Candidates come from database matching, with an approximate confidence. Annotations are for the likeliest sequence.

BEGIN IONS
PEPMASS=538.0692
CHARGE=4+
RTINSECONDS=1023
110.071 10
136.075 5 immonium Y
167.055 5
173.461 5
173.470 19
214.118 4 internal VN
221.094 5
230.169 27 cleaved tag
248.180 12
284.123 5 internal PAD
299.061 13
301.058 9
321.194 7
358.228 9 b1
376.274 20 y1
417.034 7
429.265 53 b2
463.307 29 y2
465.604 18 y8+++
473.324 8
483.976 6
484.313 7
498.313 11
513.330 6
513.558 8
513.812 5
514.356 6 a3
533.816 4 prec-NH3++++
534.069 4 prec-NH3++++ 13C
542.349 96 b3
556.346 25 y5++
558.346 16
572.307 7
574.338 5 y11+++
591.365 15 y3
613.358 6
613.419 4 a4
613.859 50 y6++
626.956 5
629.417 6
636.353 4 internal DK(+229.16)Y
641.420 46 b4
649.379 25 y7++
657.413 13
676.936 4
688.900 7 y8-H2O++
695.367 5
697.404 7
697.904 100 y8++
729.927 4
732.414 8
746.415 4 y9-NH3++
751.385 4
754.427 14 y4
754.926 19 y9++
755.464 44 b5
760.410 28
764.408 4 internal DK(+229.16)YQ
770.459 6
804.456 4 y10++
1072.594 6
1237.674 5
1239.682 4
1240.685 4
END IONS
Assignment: (+229.16)-QALVNPADK(+229.16)YQSK(+229.16) 0.99
Modifications: a TMT 6/10/11-plex tag on the N-terminus, a TMT 6/10/11-plex tag on K9 and a TMT 6/10/11-plex tag on K13
Elemental formula: C88[13C]12H164N21[15N]3O27
Monoisotopic mass: 2148.2511 Da
Precursor error: -1.6 ppm
Species: Chaetomium thermophilum
Residues the ladder does not order: none

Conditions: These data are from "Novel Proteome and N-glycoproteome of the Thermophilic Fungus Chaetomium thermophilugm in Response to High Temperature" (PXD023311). The sample was obtained from Thermochaetoides thermophila. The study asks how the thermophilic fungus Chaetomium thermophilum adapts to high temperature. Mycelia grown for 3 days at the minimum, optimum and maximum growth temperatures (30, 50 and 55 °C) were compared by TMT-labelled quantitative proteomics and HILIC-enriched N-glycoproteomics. Sample details: strain: CGMCC 3.17990; material: mycelium; medium: CCM medium; time: 3 days growth; temperature: 30, 50 and 55 °C mixed in one TMT set; fraction: 16. The peptides result from digestion with trypsin. Precursors were fragmented using HCD; instrument: Q Exactive Plus.